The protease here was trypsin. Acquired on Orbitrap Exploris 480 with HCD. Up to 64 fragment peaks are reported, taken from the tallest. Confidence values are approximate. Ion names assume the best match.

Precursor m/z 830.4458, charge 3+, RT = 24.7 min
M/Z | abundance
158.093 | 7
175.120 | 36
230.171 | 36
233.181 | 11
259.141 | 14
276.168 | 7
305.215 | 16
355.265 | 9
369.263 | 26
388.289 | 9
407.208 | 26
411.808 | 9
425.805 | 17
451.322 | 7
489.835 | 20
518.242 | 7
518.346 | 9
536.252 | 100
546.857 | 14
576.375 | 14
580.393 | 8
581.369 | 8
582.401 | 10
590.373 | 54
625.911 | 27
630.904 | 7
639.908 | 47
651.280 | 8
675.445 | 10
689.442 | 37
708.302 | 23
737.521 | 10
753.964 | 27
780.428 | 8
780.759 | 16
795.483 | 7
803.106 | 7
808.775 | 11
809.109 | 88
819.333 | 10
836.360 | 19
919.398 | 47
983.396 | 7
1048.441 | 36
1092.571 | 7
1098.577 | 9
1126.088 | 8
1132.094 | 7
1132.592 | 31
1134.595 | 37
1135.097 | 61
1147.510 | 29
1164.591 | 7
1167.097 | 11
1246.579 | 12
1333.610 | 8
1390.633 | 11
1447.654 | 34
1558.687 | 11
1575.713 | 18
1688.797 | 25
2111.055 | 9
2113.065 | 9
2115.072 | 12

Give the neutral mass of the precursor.
M = (m/z − 1.00728) × 3 = 2488.316 Da.

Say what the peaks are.
y1 +R	175.120
y2 +T	276.168
y3 +M	407.208
y4 +E	536.252
y5 +D	651.280
y6 +G	708.302
y7 +Q	836.360
y8 +M[+15.9949]	983.396
b1 +[+304.2071]-K[+304.2071]	737.521
b1^2	369.263
b2^2 +I	425.805
b3^2 +Q	489.835
b4^2 +G	518.346
b5^2 +G	546.857
b6^2 +S	590.373
b7^2 +V	639.908
b8^2 +V	689.442
b9^2 +E	753.964
y1-17	158.093
y2-17	259.141
y4-18	518.242
y7-17	819.333
y8-64	919.398
y9-64	1048.441
y10-64	1147.510
y11-64	1246.579
y12-64	1333.610
y13-64	1390.633
y14-64	1447.654
y15-64	1575.713
y16-64	1688.797
b6-18^2	581.369
b7-18^2	630.904
b15-18^2	1098.577
prec-64^3	809.109
cleaved tag	305.215

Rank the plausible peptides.
1) [+304.2071]-K[+304.2071]IQGGSVVEM[+15.9949]QGDEMTR - 0.99

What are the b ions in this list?
b1, b2, b3, b4, b5, b6, b7, b8 and b9.

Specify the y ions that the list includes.
y1, y2, y3, y4, y5, y6, y7 and y8.

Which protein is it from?
Isocitrate dehydrogenase [NADP] cytoplasmic (Idh1, O88844), residues 4 to 20.